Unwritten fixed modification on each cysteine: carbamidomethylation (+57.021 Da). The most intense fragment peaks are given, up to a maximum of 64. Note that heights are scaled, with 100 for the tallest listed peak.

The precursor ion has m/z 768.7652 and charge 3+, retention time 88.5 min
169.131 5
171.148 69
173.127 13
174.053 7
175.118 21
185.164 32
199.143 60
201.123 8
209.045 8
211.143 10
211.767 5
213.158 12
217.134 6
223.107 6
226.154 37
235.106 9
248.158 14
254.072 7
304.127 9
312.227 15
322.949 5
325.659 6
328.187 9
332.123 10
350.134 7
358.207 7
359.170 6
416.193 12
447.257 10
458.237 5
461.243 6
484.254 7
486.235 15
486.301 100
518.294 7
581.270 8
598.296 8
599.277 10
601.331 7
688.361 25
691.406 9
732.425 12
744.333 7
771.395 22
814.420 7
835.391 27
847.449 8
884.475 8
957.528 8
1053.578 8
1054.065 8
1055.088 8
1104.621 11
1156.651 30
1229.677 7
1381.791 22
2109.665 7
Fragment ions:
y2	248.158
y4	447.257
y5	518.294
y7	732.425
y8	847.449
y11	1156.651
y13	1381.791
y13 2+	691.406
y19 2+	1053.578
b2	199.143
b3	312.227
y3-H2O	358.207
a2	171.148
internal IVD	328.187
internal DFS-H2O	332.123
internal DFS	350.134
Interpretation: VVIVDFSYPKPVLDTLAAQTK
Chance of being right: 90%
PTMs: none
Elemental formula: C108H174N24O31
Precursor mass error: -1.7 ppm
Share of listed intensity explained: 36%
Cleavages seen: 9 of 20
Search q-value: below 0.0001
Protein: DHHA1 domain-containing protein (NITMOv2_4288, A0A0K2GI92)
Measured neutral mass: 2303.274 Da
Residues whose order the peaks leave open: V4-Y8, P9-K10, P11-L13, T15-L16, A18-Q19, T20-K21

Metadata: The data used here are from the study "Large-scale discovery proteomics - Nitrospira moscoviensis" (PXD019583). Material from Nitrospira moscoviensis was analysed. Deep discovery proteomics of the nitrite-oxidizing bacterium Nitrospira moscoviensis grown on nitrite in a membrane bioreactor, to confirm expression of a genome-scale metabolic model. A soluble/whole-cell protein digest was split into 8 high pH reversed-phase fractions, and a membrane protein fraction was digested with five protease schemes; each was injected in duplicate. Soluble proteins: bead/sonication lysis, TCA precipitation, urea, DTT/IAM, trypsin, high pH RP fractionation (8 fractions). Membranes: French press, ultracentrifugation, DDM solubilisation, LysC/trypsin/chymotrypsin digests, Oasis HLB. Nano-LC DDA on Q Exactive Plus, duplicate injections. Experimental condition: run type: fraction series; strain: M-1; genome: NZ_CP011801.1; material: cells; medium: NOB mineral salts medium with nitrite; setting: membrane bioreactor, steady state; extract: soluble protein fraction, high pH reversed-phase fractionated; fraction: high pH fraction 8. Protein digestion was performed with trypsin.